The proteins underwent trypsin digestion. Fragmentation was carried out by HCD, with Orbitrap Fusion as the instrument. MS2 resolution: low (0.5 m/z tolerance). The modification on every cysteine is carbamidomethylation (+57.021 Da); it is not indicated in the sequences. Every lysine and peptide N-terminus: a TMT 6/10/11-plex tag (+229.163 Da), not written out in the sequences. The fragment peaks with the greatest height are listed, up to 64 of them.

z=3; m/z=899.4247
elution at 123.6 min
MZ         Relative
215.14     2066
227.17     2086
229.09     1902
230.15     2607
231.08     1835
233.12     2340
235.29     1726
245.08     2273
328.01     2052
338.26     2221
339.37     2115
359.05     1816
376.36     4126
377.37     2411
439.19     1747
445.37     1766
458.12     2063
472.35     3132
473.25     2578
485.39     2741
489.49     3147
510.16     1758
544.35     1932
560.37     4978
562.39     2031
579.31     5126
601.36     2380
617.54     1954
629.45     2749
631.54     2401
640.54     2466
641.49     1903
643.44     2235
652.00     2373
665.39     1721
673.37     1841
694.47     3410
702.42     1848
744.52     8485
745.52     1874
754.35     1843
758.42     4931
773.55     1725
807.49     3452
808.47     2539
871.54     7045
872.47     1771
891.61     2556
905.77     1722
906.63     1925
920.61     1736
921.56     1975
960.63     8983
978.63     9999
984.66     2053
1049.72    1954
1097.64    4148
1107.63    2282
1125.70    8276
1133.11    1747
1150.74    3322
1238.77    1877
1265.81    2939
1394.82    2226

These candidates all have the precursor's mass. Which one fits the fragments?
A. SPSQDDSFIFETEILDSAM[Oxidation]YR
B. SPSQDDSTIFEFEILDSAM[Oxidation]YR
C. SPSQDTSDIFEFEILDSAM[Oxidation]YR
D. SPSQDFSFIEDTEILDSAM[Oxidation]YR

It is D, SPSQDFSFIEDTEILDSAM[Oxidation]YR. In terms of matched b and y ions, the counts are 9 for A, 8 for B, 8 for C and 13 for D.

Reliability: 99%
Peak annotations:
y2	338.26
y3	485.39
b4	629.45
y5	643.44
y11²⁺	665.39
b5	744.52
b5 iso1	745.52
y6	758.42
y7	871.54
y7 iso1	872.47
b6	891.61
b7-H2O	960.63
b7	978.63
y8	984.66
b18-H2O²⁺ or a8	1097.64
b8-H2O	1107.63
b8	1125.70
y19-H2O²⁺	1133.11
b9	1238.77